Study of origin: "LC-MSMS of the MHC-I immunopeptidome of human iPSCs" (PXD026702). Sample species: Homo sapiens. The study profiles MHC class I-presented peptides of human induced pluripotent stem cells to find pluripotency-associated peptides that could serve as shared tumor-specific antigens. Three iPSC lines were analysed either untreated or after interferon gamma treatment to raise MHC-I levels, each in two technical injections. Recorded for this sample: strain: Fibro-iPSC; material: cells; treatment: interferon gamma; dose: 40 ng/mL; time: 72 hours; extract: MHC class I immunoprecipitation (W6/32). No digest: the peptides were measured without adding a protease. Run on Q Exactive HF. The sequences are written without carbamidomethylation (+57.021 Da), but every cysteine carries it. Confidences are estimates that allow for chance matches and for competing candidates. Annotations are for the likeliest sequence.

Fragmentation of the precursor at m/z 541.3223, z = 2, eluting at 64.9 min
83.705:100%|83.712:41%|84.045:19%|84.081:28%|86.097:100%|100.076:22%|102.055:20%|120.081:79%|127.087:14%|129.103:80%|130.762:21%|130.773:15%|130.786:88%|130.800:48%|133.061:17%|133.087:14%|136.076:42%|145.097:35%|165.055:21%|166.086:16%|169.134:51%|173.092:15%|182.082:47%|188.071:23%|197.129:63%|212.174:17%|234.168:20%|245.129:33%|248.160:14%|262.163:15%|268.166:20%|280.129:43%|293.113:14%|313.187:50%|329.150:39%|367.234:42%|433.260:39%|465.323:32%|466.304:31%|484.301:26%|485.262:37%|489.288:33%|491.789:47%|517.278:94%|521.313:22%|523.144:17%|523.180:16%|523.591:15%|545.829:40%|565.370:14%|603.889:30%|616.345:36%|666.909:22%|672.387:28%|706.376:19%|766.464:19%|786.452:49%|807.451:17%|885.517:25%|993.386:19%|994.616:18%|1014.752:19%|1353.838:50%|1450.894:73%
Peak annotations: 517.28 [y4], 616.35 [y5 +V], 786.45 [y7 +AV], 885.52 [y8 +V], 491.79 [y9^2+ +P], 197.13 [b2 +VP], 367.23 [b4 +VA], 466.30 [b5 +V], 565.37 [b6 +V], 169.13 [a2], 268.17 [internal PVA], 313.19 [internal PSK], 84.08 [K-NH3 immonium]
Peptide call: VPVAVVPSKW - confident, 99%
Chemical formula: C53H84N12O12
Bond coverage: 6 of 9
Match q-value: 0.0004
From protein: Guided entry of tail-anchored proteins factor 1 (GET1, O00258)
Residues the ladder does not order: P7-W10